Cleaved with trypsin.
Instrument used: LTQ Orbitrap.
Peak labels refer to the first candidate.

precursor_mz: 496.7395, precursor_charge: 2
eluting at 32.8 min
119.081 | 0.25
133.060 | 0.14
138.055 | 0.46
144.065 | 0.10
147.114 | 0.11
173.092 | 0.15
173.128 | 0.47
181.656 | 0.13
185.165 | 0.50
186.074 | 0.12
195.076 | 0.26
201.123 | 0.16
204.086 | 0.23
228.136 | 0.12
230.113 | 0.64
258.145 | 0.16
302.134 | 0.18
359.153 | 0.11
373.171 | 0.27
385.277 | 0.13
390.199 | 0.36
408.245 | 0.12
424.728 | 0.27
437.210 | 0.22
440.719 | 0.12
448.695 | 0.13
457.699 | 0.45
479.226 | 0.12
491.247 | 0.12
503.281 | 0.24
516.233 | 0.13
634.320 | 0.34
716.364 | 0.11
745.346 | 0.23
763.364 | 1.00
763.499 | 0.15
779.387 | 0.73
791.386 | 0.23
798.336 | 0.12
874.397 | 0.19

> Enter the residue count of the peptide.
A total of 8 residues.

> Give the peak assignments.
147.114 -> y1; 390.199 -> y3; 503.281 -> y4; 634.320 -> y5; 763.364 -> y6; 230.113 -> b2; 359.153 -> b3; 258.145 -> y2-H2O; 373.171 -> y3-NH3; 745.346 -> y6-H2O; 874.397 -> y7-NH3; 437.210 -> y7-H2O^2

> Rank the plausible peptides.
TQEMINEK
Confidence in the match: high, 99%

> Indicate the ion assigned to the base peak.
m/z 763.364, ion y6, the last 6 residues (EMINEK), charge 1+.

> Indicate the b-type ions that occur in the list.
b2 and b3.

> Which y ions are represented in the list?
y1, y3, y4, y5 and y6.